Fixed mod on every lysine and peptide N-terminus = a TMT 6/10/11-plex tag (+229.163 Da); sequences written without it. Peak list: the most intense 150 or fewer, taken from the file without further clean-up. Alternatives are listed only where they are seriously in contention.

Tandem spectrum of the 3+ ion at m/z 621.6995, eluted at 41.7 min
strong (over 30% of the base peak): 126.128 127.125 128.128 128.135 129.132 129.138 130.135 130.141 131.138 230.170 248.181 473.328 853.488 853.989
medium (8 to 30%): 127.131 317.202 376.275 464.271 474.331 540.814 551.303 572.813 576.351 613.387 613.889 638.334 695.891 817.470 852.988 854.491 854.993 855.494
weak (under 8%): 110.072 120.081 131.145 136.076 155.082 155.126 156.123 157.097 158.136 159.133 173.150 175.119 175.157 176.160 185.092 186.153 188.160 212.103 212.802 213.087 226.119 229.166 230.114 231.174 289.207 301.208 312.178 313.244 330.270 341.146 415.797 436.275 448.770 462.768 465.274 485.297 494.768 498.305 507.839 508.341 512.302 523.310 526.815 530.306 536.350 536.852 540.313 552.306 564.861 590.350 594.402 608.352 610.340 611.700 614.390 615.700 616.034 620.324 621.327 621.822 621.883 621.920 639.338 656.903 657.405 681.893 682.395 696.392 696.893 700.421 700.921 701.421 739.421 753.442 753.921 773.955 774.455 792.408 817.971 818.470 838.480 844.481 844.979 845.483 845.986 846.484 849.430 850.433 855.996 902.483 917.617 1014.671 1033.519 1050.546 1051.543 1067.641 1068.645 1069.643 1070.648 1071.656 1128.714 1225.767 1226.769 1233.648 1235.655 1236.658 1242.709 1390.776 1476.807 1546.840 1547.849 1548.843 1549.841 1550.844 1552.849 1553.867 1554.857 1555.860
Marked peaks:
Imm-F: 120.081
reporter ion: 126.128
reporter ion: 127.125
reporter ion: 127.131
reporter ion: 128.128
reporter ion: 128.135
reporter ion: 129.132
reporter ion: 129.138
reporter ion: 130.135
reporter ion: 130.141
reporter ion: 131.138
reporter ion: 131.145
int(PGG): 212.103
cleaved tag: 230.170
cleaved tag M+1: 231.174
a1: 289.207
b1: 317.202
y1: 376.275
y3²⁺: 415.797
a2: 436.275
b2: 464.271
b2 M+1: 465.274
y2: 473.328
y2 M+1: 474.331
y5²⁺: 507.839
y5²⁺ M+1: 508.341
a3: 523.310
y6²⁺: 536.350
y6²⁺ M+1: 536.852
b3: 551.303
b3 M+1: 552.306
y7²⁺: 564.861
a4: 610.340
y8²⁺: 613.387
y8²⁺ M+1: 613.889
y8²⁺ M+2: 614.390
parent-H2O³⁺: 615.700
parent-H2O³⁺ M+1: 616.034
b4: 638.334
b4 M+1: 639.338
y9²⁺: 656.903
y9²⁺ M+1: 657.405
b10²⁺: 695.891
b10²⁺ M+1: 696.392
b10²⁺ M+2: 696.893
y10²⁺: 700.421
y10²⁺ M+1: 700.921
y10²⁺ M+2: 701.421
int(PGGPSK): 753.442
y11²⁺: 773.955
y11²⁺ M+1: 774.455
b6: 792.408
b7: 849.430
b7 M+1: 850.433
y4: 917.617
y5: 1014.671
b9: 1033.519
y7: 1128.714
y8: 1225.767
y8 M+1: 1226.769
b10: 1390.776
Possible sequences: {"SFSSPGGPSKPK": "very strong, 99%"}
Elemental formula: C76[13C]12H142N17[15N]3O23
Precursor mass error: -5.6 ppm
Intensity explained: 66%
Bonds covered: 11 of 11
Neutral mass: 1862.077 Da
Order taken from the database: none

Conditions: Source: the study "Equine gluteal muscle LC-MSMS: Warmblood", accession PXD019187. Organism(s): Equus caballus. Sample conditions: strain: Warmblood; material: gluteus medius muscle; mixed groups: myofibrillar myopathy and control horses in one TMT10 set; extract: RIPA buffer protein extract, tryptic peptides. Digestion of the proteins employed trypsin. Spectra were acquired on Q Exactive HF.